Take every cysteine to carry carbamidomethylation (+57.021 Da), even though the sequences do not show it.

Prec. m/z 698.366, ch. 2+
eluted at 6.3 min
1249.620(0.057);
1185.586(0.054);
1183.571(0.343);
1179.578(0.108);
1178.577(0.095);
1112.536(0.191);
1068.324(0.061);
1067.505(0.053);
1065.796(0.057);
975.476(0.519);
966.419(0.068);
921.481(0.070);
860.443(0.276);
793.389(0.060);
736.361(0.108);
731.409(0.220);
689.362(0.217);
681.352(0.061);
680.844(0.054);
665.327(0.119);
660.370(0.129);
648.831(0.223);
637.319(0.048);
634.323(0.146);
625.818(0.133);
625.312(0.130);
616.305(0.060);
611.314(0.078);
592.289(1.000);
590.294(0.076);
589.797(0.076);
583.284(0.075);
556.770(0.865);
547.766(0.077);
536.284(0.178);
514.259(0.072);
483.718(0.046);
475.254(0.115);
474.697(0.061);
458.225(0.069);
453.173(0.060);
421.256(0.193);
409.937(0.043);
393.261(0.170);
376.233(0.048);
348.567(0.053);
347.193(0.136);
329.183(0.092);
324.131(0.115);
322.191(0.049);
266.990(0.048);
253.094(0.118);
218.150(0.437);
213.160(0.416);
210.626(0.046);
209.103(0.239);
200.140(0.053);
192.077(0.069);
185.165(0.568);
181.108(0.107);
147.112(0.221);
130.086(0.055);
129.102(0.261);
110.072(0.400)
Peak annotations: 110.072 (H immonium); 129.102 (y1-H2O); 130.086 (y1-NH3); 147.112 (y1); 181.108 (AH-CO internal); 185.165 (a2); 200.140 (y2-H2O); 209.103 (AH internal); 213.160 (b2); 218.150 (y2); 253.094 (HD internal); 324.131 (AHD internal); 329.183 (y3-H2O); 347.193 (y3); 393.261 (a4); 421.256 (b4); 453.173 (AHDE internal); 458.225 (y4-NH3); 475.254 (y4); 536.284 (b5); 547.766 (y10-H2O^2); 556.770 (y10^2); 583.284 (y11-H2O^2); 589.797 (b11^2); 590.294 (b11^2 13C); 592.289 (y11^2); 616.305 (b12-H2O^2); 625.312 (b12^2); 625.818 (b12^2 13C); 648.831 (y12^2); 660.370 (y6); 665.327 (b6); 689.362 (parent-H2O^2); 731.409 (y7); 736.361 (b7); 793.389 (b8); 860.443 (y8); 921.481 (b9); 975.476 (y9); 1112.536 (y10); 1178.577 (b11); 1179.578 (b11 13C); 1183.571 (y11); 1249.620 (b12)
Rank 1: VIAHDEAGKQEAK - 99%
Elemental formula: C59H98N18O21; Share of listed intensity explained: 88%; Bond coverage: 12 of 12; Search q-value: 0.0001; Protein match: Uncharacterized protein (AXG93_3810s1100, A0A176VE94); Observed mass: 1394.717 Da

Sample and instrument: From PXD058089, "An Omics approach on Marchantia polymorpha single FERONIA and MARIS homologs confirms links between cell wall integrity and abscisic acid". This one is from Marchantia polymorpha. The sample: run type: fraction series; material: thallus with rhizoids; pooled conditions: Tak-1, Tak-2, Mpfer-1, Mpmri-1; extract: strong cation exchange fractionation; fraction: SCX fraction 7. The protease here was trypsin. Setup: Q Exactive Plus, HCD.